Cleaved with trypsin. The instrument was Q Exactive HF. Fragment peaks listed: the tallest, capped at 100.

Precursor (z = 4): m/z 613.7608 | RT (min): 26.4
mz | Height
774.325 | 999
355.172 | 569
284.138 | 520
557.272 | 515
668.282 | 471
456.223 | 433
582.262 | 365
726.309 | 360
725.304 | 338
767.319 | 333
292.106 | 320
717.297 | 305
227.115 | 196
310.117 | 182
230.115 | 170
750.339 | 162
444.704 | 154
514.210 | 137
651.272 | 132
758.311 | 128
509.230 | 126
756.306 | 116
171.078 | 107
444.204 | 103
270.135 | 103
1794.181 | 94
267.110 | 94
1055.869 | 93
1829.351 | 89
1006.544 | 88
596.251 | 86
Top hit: GDHGFHVHEFGDNTQGC[Carbamidomethyl]TTAGAH (prob. 0.99)
Modified residues: carbamidomethylation on C17; Formula: C102H142N34O36S; Calculated monoisotopic mass: 2451.0047 Da; Precursor mass error: +3.8 ppm; Explained intensity: 83%; Bond coverage: 15 of 22
Explained peaks:
774.325  y8
355.172  y4
284.138  y3
557.272  y6
668.282  b12 2+
456.223  y5
582.262  b10 2+
725.304  b13 2+
767.319  b14-NH3 2+
292.106  b3-H2O
717.297  y7
227.115  y2
310.117  b3
230.115  internal TQ
750.339  b7
514.210  b5
651.272  b6
756.306  y8-H2O
444.204  b8 2+
270.135  y6-H2O 2+
267.110  internal HE